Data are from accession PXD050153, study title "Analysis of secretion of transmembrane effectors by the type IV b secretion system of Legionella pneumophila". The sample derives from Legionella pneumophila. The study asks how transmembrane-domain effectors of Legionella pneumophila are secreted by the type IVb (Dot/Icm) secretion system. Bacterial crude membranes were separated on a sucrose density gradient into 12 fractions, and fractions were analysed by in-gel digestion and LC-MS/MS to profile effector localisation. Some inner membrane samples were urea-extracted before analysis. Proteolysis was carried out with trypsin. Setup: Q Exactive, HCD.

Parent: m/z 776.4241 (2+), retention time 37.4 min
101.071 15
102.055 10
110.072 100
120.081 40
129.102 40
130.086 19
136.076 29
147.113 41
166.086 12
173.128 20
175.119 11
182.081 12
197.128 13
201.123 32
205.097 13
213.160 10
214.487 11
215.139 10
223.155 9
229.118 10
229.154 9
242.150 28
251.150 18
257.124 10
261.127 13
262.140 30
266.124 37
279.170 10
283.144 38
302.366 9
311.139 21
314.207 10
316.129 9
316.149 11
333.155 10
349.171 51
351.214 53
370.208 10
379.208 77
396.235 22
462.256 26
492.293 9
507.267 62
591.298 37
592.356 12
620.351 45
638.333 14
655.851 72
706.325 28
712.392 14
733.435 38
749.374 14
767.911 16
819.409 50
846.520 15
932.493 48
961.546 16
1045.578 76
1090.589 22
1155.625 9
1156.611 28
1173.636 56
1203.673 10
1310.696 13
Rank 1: GALHQLILDELSDK 0.99
Modifications: none | Elemental formula: C68H114N18O23 | Theoretical neutral mass: 1550.8304 Da | Matched intensity: 79% | Precursor neutral mass: 1550.834 Da
Peak labels: [(101.07, "a_2"), (102.06, "immonium E"), (110.07, "immonium H"), (129.10, "y_1-H2O"), (130.09, "y_1-NH3"), (147.11, "y_1"), (173.13, "internal LS-CO"), (201.12, "internal LS"), (223.16, "internal LH-CO"), (229.12, "internal LD"), (242.15, "b_3"), (251.15, "internal LH"), (262.14, "y_2"), (266.12, "internal HQ"), (316.15, "internal LSD"), (349.17, "y_3"), (351.21, "a_4"), (379.21, "b_4"), (462.26, "y_4"), (492.29, "internal LHQL"), (507.27, "b_5"), (591.30, "y_5"), (592.36, "a_6"), (620.35, "b_6"), (655.85, "y_11++"), (706.33, "y_6"), (712.39, "y_12++"), (733.44, "b_7"), (767.91, "parent-NH3++"), (819.41, "y_7"), (846.52, "b_8"), (932.49, "y_8"), (961.55, "b_9"), (1045.58, "y_9"), (1090.59, "b_10"), (1155.63, "y_10-H2O"), (1156.61, "y_10-NH3"), (1173.64, "y_10"), (1203.67, "b_11"), (1310.70, "y_11")]